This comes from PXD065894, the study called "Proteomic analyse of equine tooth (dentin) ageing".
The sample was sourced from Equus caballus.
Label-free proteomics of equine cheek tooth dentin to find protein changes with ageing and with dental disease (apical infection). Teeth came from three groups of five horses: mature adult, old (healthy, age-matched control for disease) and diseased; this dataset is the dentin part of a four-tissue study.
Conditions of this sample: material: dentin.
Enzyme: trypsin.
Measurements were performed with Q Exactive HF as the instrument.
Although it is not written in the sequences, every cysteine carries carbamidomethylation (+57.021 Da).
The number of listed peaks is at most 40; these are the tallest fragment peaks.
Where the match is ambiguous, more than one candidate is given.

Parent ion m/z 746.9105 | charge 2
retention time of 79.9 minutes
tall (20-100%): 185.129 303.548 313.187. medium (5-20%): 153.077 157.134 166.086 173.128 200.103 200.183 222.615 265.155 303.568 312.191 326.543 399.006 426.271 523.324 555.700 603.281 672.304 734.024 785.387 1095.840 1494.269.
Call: IAQLPLTGSM(ox)SIVF [very likely, 85%]; alternatively IAQLP(ox)LTGSMSIVF [long shot, 5%]
Molecular formula: C68H113N15O20S
Calculated monoisotopic mass: 1491.8007 Da
Mass error: +3.8 ppm
Precursor neutral mass: 1491.806 Da
Termini: one end was not made by the enzyme
Residues whose order the peaks leave open: I1-A2, L6-I12
Fragment assignments (best match): 166.086 -> y1, 265.155 -> y2, 185.129 -> b2, 313.187 -> b3, 426.271 -> b4, 523.324 -> b5, 157.134 -> a2, 200.103 -> int AQ, 312.191 -> int PLT, 603.281 -> int PLTGSM(ox)